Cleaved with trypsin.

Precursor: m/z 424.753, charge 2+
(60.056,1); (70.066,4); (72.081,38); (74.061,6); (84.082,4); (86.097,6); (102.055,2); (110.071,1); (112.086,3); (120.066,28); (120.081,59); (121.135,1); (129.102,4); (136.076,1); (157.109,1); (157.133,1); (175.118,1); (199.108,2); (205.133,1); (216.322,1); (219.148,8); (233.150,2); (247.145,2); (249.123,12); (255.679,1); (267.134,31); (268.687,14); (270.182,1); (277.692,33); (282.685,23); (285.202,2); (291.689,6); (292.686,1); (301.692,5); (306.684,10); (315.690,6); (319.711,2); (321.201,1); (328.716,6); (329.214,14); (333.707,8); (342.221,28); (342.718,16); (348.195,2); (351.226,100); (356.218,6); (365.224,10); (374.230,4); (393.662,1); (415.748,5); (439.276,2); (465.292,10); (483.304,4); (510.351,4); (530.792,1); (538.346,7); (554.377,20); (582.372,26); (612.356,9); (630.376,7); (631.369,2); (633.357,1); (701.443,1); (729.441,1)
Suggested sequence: RKPTVFT, 80%; or other, 20%
Matched peaks: 120.066: y1+ | 267.134: y2+ | 285.202: b2+ | 483.304: b4+ | 582.372: b5+ | 291.689: b5++ | 729.441: b6+ | 365.224: b6++ | 102.055: y1-H2O+ | 249.123: y2-H2O+ | 348.195: y3-H2O+ | 465.292: b4-H2O+ | 233.150: b4-H2O++ | 282.685: b5-H2O++ | 356.218: b6-H2O++ | 554.377: a5+ | 701.443: a6+ | 415.748: parent-H2O++ | 199.108: internal-PT | 219.148: internal-VF-CO | 247.145: internal-VF | 70.066: P immonium | 72.081: V immonium | 74.061: T immonium | 84.082: K-NH3 immonium | 112.086: R-NH3 immonium | 120.081: F immonium